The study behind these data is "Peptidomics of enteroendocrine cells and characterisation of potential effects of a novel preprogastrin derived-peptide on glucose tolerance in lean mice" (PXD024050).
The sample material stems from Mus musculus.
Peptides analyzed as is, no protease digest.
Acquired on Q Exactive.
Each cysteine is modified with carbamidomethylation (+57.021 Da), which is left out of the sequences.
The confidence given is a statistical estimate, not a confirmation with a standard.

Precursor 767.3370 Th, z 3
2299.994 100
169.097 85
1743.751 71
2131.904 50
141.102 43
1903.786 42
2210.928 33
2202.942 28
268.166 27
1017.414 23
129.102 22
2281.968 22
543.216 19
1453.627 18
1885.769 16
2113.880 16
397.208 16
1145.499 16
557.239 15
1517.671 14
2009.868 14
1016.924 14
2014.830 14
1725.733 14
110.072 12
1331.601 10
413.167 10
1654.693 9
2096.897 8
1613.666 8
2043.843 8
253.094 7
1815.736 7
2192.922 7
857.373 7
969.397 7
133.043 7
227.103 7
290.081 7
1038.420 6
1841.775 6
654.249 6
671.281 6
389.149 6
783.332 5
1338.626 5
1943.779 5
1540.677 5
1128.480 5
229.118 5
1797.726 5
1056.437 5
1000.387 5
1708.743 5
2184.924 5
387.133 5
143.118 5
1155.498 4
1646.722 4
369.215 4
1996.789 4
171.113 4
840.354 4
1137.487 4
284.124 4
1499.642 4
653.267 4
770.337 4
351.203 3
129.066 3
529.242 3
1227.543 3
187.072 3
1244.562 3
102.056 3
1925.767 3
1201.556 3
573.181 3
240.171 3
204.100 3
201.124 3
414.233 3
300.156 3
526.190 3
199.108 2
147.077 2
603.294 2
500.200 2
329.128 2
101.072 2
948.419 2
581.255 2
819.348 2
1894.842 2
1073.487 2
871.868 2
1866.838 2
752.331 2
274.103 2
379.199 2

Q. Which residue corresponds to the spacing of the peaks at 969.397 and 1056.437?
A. Observed 87.040, residue mass 87.032, matched to serine (S).

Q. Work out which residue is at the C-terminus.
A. Alanine (A).

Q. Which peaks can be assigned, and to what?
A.
204.100 → y2
543.216 → y5
671.281 → y6
770.337 → y7
857.373 → y8
1017.414 → y9
1145.499 → y10
1244.562 → y11
1331.601 → y12
1517.671 → y14
1646.722 → y15
1743.751 → y16
1903.786 → y17
1016.924 → y18^2+
2131.904 → y19
2202.942 → y20
169.097 → b2
268.166 → b3
397.208 → b4
557.239 → b5
783.332 → b7
840.354 → b8
969.397 → b9
1056.437 → b10
1155.498 → b11
1894.842 → b17
2009.868 → b18
2096.897 → b19
2210.928 → b20
187.072 → y2-NH3
274.103 → y3-NH3
526.190 → y5-NH3
653.267 → y6-H2O
654.249 → y6-NH3
752.331 → y7-H2O
1000.387 → y9-NH3
500.200 → y9-H2O^2+
1128.480 → y10-NH3
1227.543 → y11-NH3
1499.642 → y14-H2O
1725.733 → y16-H2O
1885.769 → y17-H2O
2014.830 → y18-H2O
2113.880 → y19-H2O
2184.924 → y20-H2O
379.199 → b4-H2O
1038.420 → b10-H2O
1137.487 → b11-H2O
2192.922 → b20-H2O
141.102 → a2
240.171 → a3
369.215 → a4
529.242 → a5
1866.838 → a17
2299.994 → prec
143.118 → internal AV-CO
171.113 → internal AV
199.108 → internal PE-CO
201.124 → internal VE-CO
227.103 → internal PE
229.118 → internal VE
253.094 → internal HD
284.124 → internal PEG
290.081 → internal EC
300.156 → internal AVE
387.133 → internal ECP
389.149 → internal VEC
413.167 → internal PEGE
101.072 → imm(Q)
102.056 → imm(E)
110.072 → imm(H)
133.043 → imm(C(cam))

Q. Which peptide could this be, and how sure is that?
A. PAVECPEGESVKCSVQHDSNA
Confidence: high

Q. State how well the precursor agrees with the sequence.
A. That is an error of +2.0 ppm, since the calculated m/z is 767.3354.

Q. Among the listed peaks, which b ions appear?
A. b2, b3, b4, b5, b7, b8, b9, b10, b11, b17, b18, b19 and b20.

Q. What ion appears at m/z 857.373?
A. The ion observed at m/z 857.373 is y8. It represents the last 8 residues (SVQHDSNA), charge 1+.